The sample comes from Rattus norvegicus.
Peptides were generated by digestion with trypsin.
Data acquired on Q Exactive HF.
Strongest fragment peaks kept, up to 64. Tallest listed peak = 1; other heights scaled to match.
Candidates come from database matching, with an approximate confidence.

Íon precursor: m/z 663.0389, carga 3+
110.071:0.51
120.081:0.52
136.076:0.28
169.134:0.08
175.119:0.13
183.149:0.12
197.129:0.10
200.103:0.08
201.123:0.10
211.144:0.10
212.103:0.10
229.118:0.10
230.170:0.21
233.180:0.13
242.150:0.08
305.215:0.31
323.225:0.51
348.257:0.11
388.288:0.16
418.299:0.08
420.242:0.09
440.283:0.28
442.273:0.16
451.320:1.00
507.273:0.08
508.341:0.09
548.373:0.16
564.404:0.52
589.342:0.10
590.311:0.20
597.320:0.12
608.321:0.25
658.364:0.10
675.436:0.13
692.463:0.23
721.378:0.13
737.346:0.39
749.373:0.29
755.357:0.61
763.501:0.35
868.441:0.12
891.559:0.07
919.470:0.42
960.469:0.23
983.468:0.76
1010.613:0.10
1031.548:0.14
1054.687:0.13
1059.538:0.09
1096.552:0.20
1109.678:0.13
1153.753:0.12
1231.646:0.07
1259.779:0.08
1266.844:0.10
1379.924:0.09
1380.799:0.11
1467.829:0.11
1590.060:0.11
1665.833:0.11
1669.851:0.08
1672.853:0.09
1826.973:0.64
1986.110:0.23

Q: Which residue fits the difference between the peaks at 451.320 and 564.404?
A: The gap comes to 113.084. The residue that fits is leucine or isoleucine (L/I), residue mass 113.084.

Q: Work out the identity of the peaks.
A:
mz,ion
451.32,y1 +K(tmtpro)
564.40,y2 +L
692.46,y3 +Q
763.50,y4 +A
891.56,y5 +Q
420.24,b1 +(tmtpro)-D
507.27,b2 +S
608.32,b3 +T
755.36,b4 +M(ox)
868.44,b5 +L
983.47,b6 +D
1096.55,b7 +L
675.44,y3-NH3
590.31,b3-H2O
737.35,b4-H2O
919.47,b6-CH4SO
1231.65,b9-CH4SO
305.22,cleaved tag

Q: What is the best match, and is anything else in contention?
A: (tmtpro)-DSTM(ox)LDLQAQLK(tmtpro)
How sure: 0.99

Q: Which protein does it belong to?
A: ERC protein 2 (Erc2, Q8K3M6), residues 144 to 155 (shared; other genes: 2).

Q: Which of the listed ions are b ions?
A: b1, b2, b3, b4, b5, b6 and b7.